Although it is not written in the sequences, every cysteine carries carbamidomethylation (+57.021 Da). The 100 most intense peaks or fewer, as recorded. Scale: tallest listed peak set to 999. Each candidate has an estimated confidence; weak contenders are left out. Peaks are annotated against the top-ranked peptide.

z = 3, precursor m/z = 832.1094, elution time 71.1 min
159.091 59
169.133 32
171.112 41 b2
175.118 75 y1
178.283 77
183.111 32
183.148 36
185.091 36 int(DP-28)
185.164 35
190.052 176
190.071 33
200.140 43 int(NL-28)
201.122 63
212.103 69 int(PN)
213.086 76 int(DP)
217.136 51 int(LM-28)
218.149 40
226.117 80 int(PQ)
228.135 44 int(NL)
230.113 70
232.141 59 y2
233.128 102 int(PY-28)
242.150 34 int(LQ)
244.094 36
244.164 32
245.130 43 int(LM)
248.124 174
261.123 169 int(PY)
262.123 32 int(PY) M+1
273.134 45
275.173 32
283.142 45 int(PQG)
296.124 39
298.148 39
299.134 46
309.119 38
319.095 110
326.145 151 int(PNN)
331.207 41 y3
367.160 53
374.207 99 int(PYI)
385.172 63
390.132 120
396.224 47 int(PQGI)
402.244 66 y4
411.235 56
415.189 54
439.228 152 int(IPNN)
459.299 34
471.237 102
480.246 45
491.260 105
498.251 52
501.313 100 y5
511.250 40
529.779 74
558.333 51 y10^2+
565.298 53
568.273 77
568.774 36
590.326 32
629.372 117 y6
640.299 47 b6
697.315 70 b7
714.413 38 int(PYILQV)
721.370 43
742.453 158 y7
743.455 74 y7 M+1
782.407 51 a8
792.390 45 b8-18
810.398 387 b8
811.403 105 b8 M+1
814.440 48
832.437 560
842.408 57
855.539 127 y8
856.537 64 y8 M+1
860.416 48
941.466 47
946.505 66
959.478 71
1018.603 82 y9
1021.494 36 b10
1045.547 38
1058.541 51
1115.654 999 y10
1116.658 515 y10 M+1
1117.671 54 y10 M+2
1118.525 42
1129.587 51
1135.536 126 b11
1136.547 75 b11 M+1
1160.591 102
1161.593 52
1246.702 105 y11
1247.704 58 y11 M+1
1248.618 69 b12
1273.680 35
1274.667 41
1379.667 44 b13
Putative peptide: IGEDPQGIPNNLMPYILQVAVGR, 99%
Modified residues: none
Calculated monoisotopic mass: 2493.3050 Da
Matched intensity: 59%
Order not shown by the fragments: I1-G2, E3-Q6, P9-N10

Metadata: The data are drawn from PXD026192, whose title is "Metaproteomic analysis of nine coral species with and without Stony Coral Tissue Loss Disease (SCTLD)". Experimental condition: organism: Dichocoenia stokesii; material: coral nubbin (tissue with skeleton). Cleaved with trypsin. Tandem mass spectra were obtained on Orbitrap Fusion Lumos.